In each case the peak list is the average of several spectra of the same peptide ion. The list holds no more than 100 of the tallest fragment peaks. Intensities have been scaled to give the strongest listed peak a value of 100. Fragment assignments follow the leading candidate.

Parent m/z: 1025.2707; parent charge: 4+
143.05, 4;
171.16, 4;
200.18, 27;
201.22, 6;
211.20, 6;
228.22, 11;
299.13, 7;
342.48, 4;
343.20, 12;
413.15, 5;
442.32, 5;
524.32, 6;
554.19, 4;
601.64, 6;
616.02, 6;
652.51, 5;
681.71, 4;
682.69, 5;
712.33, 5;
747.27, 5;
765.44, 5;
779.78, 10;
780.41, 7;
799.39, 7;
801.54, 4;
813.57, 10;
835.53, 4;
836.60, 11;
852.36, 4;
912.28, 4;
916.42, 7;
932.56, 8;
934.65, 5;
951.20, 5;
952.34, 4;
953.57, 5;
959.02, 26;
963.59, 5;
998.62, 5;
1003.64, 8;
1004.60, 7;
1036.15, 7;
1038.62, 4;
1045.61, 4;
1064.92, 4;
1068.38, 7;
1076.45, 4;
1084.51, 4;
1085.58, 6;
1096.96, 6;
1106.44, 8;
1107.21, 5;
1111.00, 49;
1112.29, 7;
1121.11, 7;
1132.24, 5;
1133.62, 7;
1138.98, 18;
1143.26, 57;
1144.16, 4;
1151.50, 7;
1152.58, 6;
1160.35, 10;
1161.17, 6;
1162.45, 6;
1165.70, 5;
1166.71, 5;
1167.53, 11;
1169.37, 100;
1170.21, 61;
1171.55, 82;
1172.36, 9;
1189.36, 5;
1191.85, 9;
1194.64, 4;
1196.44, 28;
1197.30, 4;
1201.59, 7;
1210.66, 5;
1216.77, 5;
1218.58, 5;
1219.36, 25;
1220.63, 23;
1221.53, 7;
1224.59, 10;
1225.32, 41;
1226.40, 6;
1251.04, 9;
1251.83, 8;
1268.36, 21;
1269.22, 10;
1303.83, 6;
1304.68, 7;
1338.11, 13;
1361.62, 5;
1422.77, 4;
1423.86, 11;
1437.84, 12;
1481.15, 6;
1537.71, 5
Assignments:
* 143.05 = a2
* 171.16 = b2
* 299.13 = b3
* 524.32 = b6
* 652.51 = b7
* 765.44 = b8
* 779.78 = y20 3+
* 835.53 = b9-NH3
* 852.36 = b9
* 932.56 = b10-NH3
* 1133.62 = b12-H2O
* 1138.98 = b23 2+
* 1151.50 = b12
* 1152.58 = b12 isotope
* 1160.35 = y20-H2O 2+
* 1169.37 = y20 2+
* 1218.58 = y21 2+
* 1220.63 = y10-NH3 or a13
* 1268.36 = y22 2+
* 1303.83 = y23 2+
* 1361.62 = b14
* 1422.77 = y12
* 1537.71 = y13
Top candidate: AVQPGAQISPTTPLMAVVPATNMWVDANFKETQIANMR
Match confidence: good
Mods: none
Formula: C180H289N49O54S3
Monoisotopic mass: 4097.0537 Da
Matched intensity: 25%
Cleavages seen: 15 of 37
From protein: Multidrug export protein EmrA (emrA, P27303)
Position in protein: 230-267

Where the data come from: Organism of origin: Escherichia coli. Fragmentation was carried out by HCD. Fragment masses are of low resolution, good to about 0.5 m/z.